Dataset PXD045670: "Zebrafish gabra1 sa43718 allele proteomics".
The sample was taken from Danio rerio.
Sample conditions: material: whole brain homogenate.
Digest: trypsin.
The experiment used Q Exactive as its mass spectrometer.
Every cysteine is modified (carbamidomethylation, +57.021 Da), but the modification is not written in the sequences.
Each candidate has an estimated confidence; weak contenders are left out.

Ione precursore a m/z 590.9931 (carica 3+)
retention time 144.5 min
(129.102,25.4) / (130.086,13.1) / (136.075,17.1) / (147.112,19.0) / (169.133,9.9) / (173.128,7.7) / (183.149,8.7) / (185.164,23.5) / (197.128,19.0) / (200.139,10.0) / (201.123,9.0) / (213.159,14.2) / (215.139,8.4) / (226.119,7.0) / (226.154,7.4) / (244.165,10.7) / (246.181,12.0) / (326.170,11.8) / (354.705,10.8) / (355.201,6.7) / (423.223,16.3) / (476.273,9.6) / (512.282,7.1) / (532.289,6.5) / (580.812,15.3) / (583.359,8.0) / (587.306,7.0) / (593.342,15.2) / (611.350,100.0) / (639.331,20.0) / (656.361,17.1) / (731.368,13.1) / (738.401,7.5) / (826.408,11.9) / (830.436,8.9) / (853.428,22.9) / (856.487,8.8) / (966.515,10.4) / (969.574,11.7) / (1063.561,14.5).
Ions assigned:
m/z 129.102: y1-H2O
m/z 130.086: y1-NH3
m/z 136.075: imm(Y)
m/z 147.112: y1
m/z 169.133: internal-VP-CO
m/z 197.128: internal-VP
m/z 226.119: internal-PQ
m/z 226.154: b2
m/z 246.181: y2
m/z 326.170: internal-PLD
m/z 354.705: b7++
m/z 423.223: internal-PPLD
m/z 476.273: y4
m/z 512.282: b5
m/z 532.289: y9++
m/z 580.812: y10++
m/z 583.359: a6
m/z 593.342: b6-H2O
m/z 611.350: b6
m/z 639.331: y5
m/z 738.401: y6
m/z 853.428: y7
m/z 966.515: y8
m/z 1063.561: y9
Proposed peptides:
#1 KPQASVPPLDVYTEVK (99%)
Modifications: none | Elemental formula: C81H131N19O25 | Error: +0.6 ppm | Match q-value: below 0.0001 | Protein match: Sorting nexin-1 (snx1a, B3DKJ3) | Residues: 169-184 | Protein's organism: Danio rerio